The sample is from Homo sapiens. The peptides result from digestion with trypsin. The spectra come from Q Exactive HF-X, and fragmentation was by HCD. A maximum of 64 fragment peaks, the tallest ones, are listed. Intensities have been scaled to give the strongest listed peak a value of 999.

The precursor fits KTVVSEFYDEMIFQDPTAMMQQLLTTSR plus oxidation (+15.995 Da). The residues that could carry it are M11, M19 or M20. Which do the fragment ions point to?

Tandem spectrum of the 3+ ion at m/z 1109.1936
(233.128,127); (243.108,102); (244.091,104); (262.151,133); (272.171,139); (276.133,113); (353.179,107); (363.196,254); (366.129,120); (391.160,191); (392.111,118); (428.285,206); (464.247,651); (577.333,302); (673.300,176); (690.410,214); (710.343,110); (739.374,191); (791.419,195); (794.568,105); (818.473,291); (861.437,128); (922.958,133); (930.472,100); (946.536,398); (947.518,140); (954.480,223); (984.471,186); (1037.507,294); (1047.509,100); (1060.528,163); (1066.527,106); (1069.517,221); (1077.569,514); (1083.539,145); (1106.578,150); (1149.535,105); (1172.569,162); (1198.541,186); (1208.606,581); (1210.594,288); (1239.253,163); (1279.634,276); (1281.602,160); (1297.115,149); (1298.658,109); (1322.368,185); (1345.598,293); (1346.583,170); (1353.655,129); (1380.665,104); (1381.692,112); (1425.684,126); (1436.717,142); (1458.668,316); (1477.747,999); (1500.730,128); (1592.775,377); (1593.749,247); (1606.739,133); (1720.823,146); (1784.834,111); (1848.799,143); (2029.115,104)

The modified residue is M11: KTVVSEFYDEM[Oxidation]IFQDPTAMMQQLLTTSR. When tested against y10 at 1208.606, y13 at 1477.747 and y14 at 1592.775, the placement at M11 holds and the placement at M19 does not. Putting the modification on M11 matches y9 at 1077.569, y10 at 1208.606 and y13 at 1477.747; putting it on M20 does not.

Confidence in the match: 99%
Fragment annotation: y2 +SR (262.151), y3 +T (363.196), y4 +T (464.247), y5 +L (577.333), y6 +L (690.410), y7 +Q (818.473), y8 +Q (946.536), y9 +M (1077.569), y10 +M (1208.606), y11 +A (1279.634), y13 +PT (1477.747), y13++ (739.374), y14 +D (1592.775), y15 +Q (1720.823), b4 (428.285), b7 +SEF (791.419), b8 +Y (954.480), b9 +D (1069.517), b10 +E (1198.541), b11 +M[Oxidation] (1345.598), b11++ (673.300), b12 +I (1458.668), y9-NH3 (1060.528), b11-CH4SO (1281.602), b15-CH4SO (1784.834), QD internal (244.091), FQ internal (276.133), FQD internal (391.160), DEM[Oxidation] internal (392.111)